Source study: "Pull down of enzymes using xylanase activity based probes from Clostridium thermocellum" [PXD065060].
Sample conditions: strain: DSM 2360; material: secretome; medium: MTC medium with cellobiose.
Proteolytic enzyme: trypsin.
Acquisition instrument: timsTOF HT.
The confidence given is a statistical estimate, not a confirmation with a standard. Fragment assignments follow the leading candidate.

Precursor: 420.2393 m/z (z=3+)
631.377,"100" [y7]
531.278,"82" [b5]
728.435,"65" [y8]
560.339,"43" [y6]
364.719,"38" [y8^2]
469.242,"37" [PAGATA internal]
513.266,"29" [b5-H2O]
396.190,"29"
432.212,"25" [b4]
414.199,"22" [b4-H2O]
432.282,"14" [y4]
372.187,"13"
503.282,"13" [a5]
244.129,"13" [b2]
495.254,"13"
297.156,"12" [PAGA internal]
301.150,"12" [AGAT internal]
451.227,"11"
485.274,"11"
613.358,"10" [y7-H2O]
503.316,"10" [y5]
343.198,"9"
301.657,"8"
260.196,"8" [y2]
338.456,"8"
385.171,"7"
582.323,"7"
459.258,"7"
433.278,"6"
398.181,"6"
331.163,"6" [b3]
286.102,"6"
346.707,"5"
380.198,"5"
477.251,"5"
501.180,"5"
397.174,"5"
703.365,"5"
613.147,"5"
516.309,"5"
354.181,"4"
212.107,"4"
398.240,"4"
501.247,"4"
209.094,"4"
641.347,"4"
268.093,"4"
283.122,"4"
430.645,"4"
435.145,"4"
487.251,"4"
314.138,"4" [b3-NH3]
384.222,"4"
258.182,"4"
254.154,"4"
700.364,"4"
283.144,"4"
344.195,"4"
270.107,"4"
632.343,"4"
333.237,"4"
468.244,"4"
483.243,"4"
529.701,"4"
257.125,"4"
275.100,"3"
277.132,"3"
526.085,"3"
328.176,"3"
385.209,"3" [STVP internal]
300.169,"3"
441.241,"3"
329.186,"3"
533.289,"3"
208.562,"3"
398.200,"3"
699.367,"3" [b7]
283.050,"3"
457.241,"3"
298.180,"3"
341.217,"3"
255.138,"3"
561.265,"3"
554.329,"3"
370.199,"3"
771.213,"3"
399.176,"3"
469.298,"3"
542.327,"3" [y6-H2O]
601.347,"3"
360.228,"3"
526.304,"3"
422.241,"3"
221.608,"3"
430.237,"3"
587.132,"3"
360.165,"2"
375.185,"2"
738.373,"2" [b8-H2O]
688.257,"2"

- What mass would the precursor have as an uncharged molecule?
  1257.696 Da, where the mass equals 3 times (m/z − 1.00728).

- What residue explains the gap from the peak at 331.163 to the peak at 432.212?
  It works out to 101.049, which fits threonine (T) (residue mass 101.048).

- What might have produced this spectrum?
  KDSTVPAGATAIK
Est. probability: 0.99
Other candidates: none

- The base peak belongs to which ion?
  m/z 631.377 is y7: the last 7 residues (AGATAIK), charge 1+.

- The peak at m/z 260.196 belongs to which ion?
  The ion y2 gives the peak at m/z 260.196; it corresponds to the last 2 residues (IK), charge 1+.

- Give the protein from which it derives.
  Biotin/lipoyl attachment domain-containing protein (Cthe_0700, A3DDA6), residues 55 to 67.